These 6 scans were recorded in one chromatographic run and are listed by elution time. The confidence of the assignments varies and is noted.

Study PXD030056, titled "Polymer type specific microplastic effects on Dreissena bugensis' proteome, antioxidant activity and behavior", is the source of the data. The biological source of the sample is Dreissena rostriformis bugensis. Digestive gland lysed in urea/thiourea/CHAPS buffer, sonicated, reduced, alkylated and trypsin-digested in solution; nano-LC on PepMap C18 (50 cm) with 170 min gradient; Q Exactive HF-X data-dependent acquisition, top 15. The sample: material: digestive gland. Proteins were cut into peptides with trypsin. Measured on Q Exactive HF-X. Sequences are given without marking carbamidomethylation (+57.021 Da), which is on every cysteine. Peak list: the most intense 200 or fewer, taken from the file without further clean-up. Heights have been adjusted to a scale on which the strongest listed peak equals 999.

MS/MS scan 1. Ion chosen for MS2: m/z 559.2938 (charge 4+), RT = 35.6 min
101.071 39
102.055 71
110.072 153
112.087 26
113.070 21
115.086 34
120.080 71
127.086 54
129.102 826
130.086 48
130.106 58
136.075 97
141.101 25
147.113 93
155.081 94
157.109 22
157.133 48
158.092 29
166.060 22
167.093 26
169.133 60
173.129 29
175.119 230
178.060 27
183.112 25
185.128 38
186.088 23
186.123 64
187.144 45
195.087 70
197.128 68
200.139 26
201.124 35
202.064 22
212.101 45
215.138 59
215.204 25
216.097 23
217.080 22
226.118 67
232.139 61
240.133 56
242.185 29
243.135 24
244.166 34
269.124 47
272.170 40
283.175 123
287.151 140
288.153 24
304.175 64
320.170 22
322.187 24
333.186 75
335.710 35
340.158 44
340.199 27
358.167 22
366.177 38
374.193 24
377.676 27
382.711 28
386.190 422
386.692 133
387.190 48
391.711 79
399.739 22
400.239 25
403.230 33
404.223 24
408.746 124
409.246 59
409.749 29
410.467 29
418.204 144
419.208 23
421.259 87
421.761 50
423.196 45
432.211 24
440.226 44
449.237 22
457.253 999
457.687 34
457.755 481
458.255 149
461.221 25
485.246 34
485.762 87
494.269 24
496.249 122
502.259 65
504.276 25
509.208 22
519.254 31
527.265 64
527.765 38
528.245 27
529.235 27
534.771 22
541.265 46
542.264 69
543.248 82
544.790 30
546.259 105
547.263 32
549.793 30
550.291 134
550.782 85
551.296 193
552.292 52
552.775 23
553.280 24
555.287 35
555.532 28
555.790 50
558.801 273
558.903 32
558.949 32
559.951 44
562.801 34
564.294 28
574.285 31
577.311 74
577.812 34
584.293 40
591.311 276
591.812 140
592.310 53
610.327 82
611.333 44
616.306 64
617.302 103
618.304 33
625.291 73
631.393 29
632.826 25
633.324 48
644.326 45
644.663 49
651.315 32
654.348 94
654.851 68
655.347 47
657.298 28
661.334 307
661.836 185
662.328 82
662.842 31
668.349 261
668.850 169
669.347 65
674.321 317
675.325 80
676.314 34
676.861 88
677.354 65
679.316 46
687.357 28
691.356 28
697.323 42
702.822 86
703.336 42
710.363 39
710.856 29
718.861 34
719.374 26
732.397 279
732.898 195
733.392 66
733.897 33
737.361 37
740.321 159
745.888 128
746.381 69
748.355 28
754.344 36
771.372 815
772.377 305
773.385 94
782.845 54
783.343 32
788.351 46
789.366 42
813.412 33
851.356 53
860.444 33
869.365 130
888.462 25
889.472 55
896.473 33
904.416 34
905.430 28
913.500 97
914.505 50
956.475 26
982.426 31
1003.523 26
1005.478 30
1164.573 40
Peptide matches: {"FRPIRQDGPGGPTKPGTQ[-17.0265]GER": "doubtful, 35%"}
Fragment assignments: 101.071 = imm Q; 102.055 = imm E; 112.087 = imm R-NH3; 120.080 = imm F; 157.109 = y1-H2O; 158.092 = y1-NH3; 175.119 = y1; 212.101 = internal GPG; 269.124 = internal GPGG; 283.175 = internal KPG; 287.151 = b2-NH3; 288.153 = b2-NH3 13C; 304.175 = b2; 335.710 = b5²⁺; 399.739 = b6²⁺; 457.253 = b7²⁺; 457.755 = b7²⁺ 13C; 458.255 = b7²⁺ 13C2; 485.762 = b8²⁺; 527.265 = y10²⁺; 527.765 = y10²⁺ 13C; 555.790 = y11²⁺; 562.801 = b10²⁺; 574.285 = y17³⁺; 584.293 = y12²⁺; 591.311 = b11²⁺; 591.812 = b11²⁺ 13C; 592.310 = b11²⁺ 13C2; 610.327 = internal PIRQD; 611.333 = internal PIRQD 13C; 632.826 = y13²⁺; 644.326 = b19³⁺; 644.663 = b19³⁺ 13C; 661.334 = y14²⁺; 661.836 = y14²⁺ 13C; 687.357 = b20³⁺; 745.888 = b14-NH3²⁺; 896.473 = b7-NH3; 913.500 = b7; 914.505 = b7 13C; 956.475 = y9; 1164.573 = b11-NH3

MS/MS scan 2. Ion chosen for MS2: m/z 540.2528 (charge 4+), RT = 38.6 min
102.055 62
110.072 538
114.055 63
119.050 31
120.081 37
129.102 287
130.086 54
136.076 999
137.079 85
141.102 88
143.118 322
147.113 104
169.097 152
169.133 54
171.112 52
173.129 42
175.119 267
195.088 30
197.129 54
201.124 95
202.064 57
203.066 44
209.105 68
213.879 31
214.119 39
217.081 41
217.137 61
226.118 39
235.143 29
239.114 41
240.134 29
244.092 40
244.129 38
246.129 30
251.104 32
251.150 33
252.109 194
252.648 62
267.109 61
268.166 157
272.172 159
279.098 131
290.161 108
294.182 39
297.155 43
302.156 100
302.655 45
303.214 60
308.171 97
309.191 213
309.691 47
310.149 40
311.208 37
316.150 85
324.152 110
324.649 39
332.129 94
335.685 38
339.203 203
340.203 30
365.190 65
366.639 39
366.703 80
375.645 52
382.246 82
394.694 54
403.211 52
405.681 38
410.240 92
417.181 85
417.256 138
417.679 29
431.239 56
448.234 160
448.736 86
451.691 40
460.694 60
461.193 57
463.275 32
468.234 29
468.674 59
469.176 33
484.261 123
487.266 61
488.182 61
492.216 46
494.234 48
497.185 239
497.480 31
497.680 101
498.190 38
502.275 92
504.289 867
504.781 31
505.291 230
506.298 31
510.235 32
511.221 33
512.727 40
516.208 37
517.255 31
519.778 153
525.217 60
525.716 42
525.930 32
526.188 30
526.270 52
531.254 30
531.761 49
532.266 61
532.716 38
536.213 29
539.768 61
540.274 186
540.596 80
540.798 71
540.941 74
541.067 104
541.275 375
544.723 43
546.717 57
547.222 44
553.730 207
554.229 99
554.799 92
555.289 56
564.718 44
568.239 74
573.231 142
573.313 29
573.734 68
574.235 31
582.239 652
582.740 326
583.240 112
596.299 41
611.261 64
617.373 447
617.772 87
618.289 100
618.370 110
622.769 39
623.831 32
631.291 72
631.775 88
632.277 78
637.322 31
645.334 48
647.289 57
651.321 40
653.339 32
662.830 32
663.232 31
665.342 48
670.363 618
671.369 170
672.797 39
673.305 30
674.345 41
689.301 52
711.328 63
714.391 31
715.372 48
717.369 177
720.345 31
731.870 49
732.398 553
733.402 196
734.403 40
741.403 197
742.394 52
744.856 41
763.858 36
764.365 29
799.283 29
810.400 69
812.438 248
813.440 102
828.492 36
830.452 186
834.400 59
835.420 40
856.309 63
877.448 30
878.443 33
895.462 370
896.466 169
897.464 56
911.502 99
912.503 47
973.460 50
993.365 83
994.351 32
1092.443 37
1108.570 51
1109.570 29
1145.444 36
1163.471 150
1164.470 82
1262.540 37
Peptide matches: {"GIHGEHSDSEGGVYDISNKR selected as M+1": "confident, 99%"}
Calculated mass: 2155.9883 Da; Backbone bonds with an ion: 18 of 19; Order not shown by the fragments: G1-I2
Fragment assignments: 102.055 = imm E; 110.072 = imm H; 136.076 = imm Y; 137.079 = imm Y 13C; 143.118 = a2; 171.112 = b2; 173.129 = internal IS-CO; 175.119 = y1; 195.088 = internal HG; 201.124 = internal IS; 203.066 = internal SD; 214.119 = internal GGV; 217.081 = internal SE; 239.114 = internal EH-CO; 244.092 = internal EGG; 251.104 = internal YD-CO; 251.150 = internal IH; 252.648 = y4²⁺; 267.109 = internal EH; 279.098 = internal YD; 290.161 = b3-H2O; 303.214 = y2; 308.171 = b3; 309.191 = y5²⁺; 309.691 = y5²⁺ 13C; 316.150 = b6²⁺; 365.190 = b4; 366.703 = y6²⁺; 417.181 = b8²⁺; 417.256 = y3; 417.679 = b8²⁺ 13C; 448.234 = y7²⁺; 448.736 = y7²⁺ 13C; 451.691 = b9-H2O²⁺; 460.694 = b9²⁺; 461.193 = b9²⁺ 13C; 487.266 = y4-NH3; 494.234 = b5; 497.480 = y18⁴⁺; 504.289 = y4; 505.291 = y4 13C; 506.298 = y4 13C2; 516.208 = b10-H2O²⁺; 525.217 = b10²⁺; 525.716 = b10²⁺ 13C; 544.723 = b11-H2O²⁺; 553.730 = b11²⁺; 554.229 = b11²⁺ 13C; 573.231 = b12-H2O²⁺; 573.734 = b12-H2O²⁺ 13C; 574.235 = b12-H2O²⁺ 13C2; 582.239 = b12²⁺; 582.740 = b12²⁺ 13C; 583.240 = b12²⁺ 13C2; 617.373 = y5; 622.769 = b13-H2O²⁺; 631.291 = b6; 631.775 = b13²⁺; 632.277 = b13²⁺ 13C; 662.830 = y12²⁺; 711.328 = y13-H2O²⁺; 714.391 = y6-H2O; 715.372 = y6-NH3; 720.345 = y13²⁺; 732.398 = y6; 733.402 = y6 13C; 734.403 = y6 13C2; 763.858 = y14²⁺; 764.365 = y14²⁺ 13C; 877.448 = y7-H2O; 878.443 = y7-NH3; 895.462 = y7; 896.466 = y7 13C; 897.464 = y7 13C2; 1108.570 = y10; 1109.570 = y10 13C; 1145.444 = b12-H2O; 1163.471 = b12; 1164.470 = b12 13C; 1262.540 = b13

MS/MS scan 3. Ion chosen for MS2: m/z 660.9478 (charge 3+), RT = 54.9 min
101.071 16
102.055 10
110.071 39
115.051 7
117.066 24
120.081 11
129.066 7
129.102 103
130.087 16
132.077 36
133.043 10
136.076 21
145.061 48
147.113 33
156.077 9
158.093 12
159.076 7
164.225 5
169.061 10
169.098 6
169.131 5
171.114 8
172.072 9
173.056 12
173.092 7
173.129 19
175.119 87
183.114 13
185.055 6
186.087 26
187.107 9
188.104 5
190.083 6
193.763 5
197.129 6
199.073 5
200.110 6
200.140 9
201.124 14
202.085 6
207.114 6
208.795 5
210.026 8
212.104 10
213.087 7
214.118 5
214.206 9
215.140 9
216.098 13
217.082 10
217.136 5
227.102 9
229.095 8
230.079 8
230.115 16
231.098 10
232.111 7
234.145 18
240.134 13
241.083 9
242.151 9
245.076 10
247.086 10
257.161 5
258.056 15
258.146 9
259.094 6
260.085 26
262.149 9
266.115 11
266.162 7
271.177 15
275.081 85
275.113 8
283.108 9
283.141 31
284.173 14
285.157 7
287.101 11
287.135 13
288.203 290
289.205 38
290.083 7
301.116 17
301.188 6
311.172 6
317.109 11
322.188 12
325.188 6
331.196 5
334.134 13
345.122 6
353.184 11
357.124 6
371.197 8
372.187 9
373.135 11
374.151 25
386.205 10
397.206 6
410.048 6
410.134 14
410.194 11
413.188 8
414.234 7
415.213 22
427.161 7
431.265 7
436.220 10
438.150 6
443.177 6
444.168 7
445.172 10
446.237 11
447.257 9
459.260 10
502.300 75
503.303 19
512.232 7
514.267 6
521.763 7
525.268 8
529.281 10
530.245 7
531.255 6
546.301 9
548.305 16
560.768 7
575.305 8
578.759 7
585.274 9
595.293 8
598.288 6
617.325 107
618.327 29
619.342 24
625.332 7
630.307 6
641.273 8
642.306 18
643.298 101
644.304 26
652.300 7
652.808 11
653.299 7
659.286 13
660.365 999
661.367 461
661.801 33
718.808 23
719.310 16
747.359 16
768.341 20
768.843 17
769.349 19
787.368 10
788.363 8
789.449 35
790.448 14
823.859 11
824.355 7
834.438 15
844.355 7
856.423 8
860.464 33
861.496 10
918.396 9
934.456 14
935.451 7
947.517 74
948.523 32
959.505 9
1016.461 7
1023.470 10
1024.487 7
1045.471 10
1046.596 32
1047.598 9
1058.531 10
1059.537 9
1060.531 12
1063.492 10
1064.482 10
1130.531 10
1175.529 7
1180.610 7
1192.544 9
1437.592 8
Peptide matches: {"SGDGQVDEEEFKEDMHK selected as M+1": "confident, 99%"}
Calculated mass: 1978.8215 Da; Backbone bonds with an ion: 14 of 16; Order not shown by the fragments: S1-G2, D7-E8
Fragment assignments: 101.071 = imm Q; 102.055 = imm E; 110.071 = imm H; 117.066 = a2; 120.081 = imm F; 129.102 = y1-H2O; 130.087 = y1-NH3; 145.061 = b2; 147.113 = y1; 260.085 = b3; 266.162 = y2-H2O; 284.173 = y2; 317.109 = b4; 397.206 = y3-H2O; 415.213 = y3; 427.161 = b5-H2O; 445.172 = b5; 512.232 = y4-H2O; 530.245 = y4; 641.273 = y5-H2O; 652.300 = y10-H2O²⁺; 659.286 = y5; 718.808 = y11²⁺; 719.310 = y11²⁺ 13C; 768.341 = y12²⁺; 768.843 = y12²⁺ 13C; 769.349 = y12²⁺ 13C2; 787.368 = y6; 823.859 = y13-NH3²⁺; 824.355 = y13-NH3²⁺ 13C; 918.396 = y15²⁺; 934.456 = y7; 1045.471 = y8-H2O; 1063.492 = y8; 1175.529 = y9-NH3; 1192.544 = y9

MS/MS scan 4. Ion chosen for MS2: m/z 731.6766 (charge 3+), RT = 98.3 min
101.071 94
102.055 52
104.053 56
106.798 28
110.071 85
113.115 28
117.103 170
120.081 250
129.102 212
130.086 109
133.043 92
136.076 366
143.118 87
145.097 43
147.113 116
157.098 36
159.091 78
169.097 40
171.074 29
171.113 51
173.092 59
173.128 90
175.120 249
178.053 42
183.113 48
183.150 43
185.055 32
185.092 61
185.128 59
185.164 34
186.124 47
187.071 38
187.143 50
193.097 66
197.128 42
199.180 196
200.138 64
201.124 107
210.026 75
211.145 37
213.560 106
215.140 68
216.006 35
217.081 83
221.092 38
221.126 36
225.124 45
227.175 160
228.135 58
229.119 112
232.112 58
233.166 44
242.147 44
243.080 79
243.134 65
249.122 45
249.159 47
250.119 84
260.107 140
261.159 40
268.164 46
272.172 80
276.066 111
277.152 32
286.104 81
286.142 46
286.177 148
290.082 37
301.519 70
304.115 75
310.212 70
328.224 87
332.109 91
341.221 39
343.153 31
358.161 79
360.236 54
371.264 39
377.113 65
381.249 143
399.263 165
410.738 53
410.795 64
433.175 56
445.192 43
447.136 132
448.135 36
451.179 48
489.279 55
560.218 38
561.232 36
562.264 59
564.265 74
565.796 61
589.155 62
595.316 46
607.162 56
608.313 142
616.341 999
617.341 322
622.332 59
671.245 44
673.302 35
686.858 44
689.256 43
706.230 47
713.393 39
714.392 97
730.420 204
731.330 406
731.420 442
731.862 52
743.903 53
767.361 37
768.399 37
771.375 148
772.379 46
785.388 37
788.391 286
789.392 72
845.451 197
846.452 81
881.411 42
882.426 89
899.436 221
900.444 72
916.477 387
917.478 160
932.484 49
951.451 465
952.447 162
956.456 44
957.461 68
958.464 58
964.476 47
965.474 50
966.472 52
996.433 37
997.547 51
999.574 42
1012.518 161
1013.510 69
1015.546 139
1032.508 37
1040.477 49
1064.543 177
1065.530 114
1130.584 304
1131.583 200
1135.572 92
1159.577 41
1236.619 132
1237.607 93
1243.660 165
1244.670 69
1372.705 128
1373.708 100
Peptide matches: {"VCDTDDIEIDVADLQEGKR selected as M+2": "confident, 99%"}
Calculated mass: 2190.0110 Da; Backbone bonds with an ion: 11 of 18; Order not shown by the fragments: V1-C2, D3-D6, D13-Q15, G17-K18
Fragment assignments: 101.071 = imm Q; 102.055 = imm E; 133.043 = imm C(cam); 175.120 = y1; 232.112 = a2; 260.107 = b2; 360.236 = y3; 489.279 = y4; 565.796 = y10²⁺; 622.332 = y11²⁺; 686.858 = y12²⁺; 706.230 = b6; 713.393 = y6-NH3; 714.392 = y6-NH3 13C; 845.451 = y7; 846.452 = y7 13C; 916.477 = y8; 917.478 = y8 13C; 957.461 = y17-H2O²⁺; 966.472 = y17²⁺; 997.547 = y9-H2O; 1015.546 = y9; 1130.584 = y10; 1131.583 = y10 13C; 1243.660 = y11; 1244.670 = y11 13C; 1372.705 = y12; 1373.708 = y12 13C

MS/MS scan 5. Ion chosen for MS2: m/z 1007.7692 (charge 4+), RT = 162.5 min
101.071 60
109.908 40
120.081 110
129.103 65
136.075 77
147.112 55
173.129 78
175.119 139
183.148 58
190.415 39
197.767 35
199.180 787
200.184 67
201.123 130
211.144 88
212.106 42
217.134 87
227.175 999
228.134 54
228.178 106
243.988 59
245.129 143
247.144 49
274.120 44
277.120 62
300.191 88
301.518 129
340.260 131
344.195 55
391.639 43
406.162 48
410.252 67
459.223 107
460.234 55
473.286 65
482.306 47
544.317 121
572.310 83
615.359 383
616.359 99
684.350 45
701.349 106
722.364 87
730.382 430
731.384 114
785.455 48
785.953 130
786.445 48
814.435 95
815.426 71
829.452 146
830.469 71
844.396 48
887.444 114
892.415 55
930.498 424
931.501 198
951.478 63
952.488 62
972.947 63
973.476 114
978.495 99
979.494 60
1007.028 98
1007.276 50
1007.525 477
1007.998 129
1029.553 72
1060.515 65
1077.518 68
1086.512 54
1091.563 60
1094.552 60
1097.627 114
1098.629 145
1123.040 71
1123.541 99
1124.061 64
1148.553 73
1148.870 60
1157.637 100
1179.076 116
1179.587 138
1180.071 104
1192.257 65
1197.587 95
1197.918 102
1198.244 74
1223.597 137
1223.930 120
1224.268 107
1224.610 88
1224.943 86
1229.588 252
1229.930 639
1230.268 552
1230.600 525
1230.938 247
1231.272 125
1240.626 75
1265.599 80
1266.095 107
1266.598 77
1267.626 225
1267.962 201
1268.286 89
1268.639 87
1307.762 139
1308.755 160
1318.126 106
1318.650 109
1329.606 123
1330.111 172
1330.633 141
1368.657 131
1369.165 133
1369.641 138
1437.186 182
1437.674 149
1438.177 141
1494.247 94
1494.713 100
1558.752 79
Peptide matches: {"LILPFVDLELHTYDLGIENRDATDDQVTVDAANAIR selected as M+2": "fairly confident, 90%"}
Calculated mass: 4025.0382 Da; Backbone bonds with an ion: 15 of 35; Order not shown by the fragments: P4-L10, Y13-D14, L15-D25, N33-I35
Fragment assignments: 101.071 = imm Q; 120.081 = imm F; 136.075 = imm Y; 173.129 = internal VT-CO; 175.119 = y1; 183.148 = internal LP-CO; 199.180 = a2; 200.184 = a2 13C; 201.123 = internal VT; 211.144 = internal LP; 217.134 = internal PF-CO; 227.175 = b2; 228.134 = internal QV; 228.178 = b2 13C; 245.129 = internal PF; 247.144 = internal FV; 300.191 = internal VTV; 340.260 = b3; 344.195 = internal PFV; 459.223 = internal PFVD; 473.286 = y4; 544.317 = y5; 572.310 = internal PFVDL; 615.359 = y6; 616.359 = y6 13C; 701.349 = internal PFVDLE; 730.382 = y7; 731.384 = y7 13C; 829.452 = y8; 930.498 = y9; 931.501 = y9 13C; 1029.553 = y10; 1157.637 = y11; 1179.076 = y22²⁺; 1179.587 = y22²⁺ 13C; 1229.588 = y33³⁺; 1229.930 = y33³⁺ 13C; 1230.268 = y33³⁺ 13C2; 1230.600 = y33³⁺ 13C3; 1318.126 = y24²⁺; 1368.657 = y25²⁺; 1369.165 = y25²⁺ 13C; 1437.186 = y26²⁺

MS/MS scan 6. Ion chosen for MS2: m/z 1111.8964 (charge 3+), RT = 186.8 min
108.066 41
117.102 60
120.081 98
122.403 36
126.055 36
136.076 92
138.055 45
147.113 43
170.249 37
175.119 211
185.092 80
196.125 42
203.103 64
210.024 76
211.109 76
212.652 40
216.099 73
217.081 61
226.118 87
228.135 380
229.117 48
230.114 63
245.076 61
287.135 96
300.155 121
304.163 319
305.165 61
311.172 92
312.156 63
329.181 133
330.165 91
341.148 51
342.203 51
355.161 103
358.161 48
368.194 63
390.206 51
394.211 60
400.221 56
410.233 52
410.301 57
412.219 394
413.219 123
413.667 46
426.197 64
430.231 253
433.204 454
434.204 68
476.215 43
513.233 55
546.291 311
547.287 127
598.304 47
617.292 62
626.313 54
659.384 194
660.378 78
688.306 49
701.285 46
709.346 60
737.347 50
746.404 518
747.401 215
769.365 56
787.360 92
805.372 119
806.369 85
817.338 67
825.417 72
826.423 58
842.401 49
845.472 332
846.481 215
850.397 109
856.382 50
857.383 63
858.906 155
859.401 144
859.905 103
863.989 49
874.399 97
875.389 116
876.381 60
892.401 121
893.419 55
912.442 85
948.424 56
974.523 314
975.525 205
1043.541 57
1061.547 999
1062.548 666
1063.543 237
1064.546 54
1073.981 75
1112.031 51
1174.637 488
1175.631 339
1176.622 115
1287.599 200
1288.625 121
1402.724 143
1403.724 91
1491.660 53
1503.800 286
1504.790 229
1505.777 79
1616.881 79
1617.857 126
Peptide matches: {"VQTTPDYSPQEALTNAITDLISEVSLLEER selected as M+1": "confident, 98%"}
Calculated mass: 3331.6671 Da; Backbone bonds with an ion: 18 of 29; Order not shown by the fragments: V1-Q2, P5-Y7, P9-A16, D19-L20
Fragment assignments: 136.076 = imm Y; 175.119 = y1; 185.092 = internal SP; 203.103 = internal TT; 211.109 = b2-NH3; 216.099 = internal TN; 217.081 = internal TD; 226.118 = internal PQ; 228.135 = b2; 229.117 = internal DL; 230.114 = internal QT; 287.135 = y2-NH3; 300.155 = internal TTP; 304.163 = y2; 305.165 = y2 13C; 311.172 = b3-H2O; 312.156 = b3-NH3; 329.181 = b3; 330.165 = internal ITD; 342.203 = internal DLI; 355.161 = internal PQE; 400.221 = internal ALTN; 412.219 = b4-H2O; 413.219 = b4-H2O 13C; 426.197 = internal PQEA; 430.231 = b4; 433.204 = y3; 434.204 = y3 13C; 476.215 = internal YSPQ; 546.291 = y4; 659.384 = y5; 746.404 = y6; 747.401 = y6 13C; 787.360 = b7-H2O; 805.372 = b7; 806.369 = b7 13C; 845.472 = y7; 846.481 = y7 13C; 874.399 = b8-H2O; 875.389 = b8-NH3; 892.401 = b8; 974.523 = y8; 975.525 = y8 13C; 1043.541 = y9-H2O; 1061.547 = y9; 1062.548 = y9 13C; 1063.543 = y9 13C2; 1064.546 = y9 13C3; 1174.637 = y10; 1175.631 = y10 13C; 1402.724 = y12; 1403.724 = y12 13C; 1503.800 = y13; 1616.881 = y14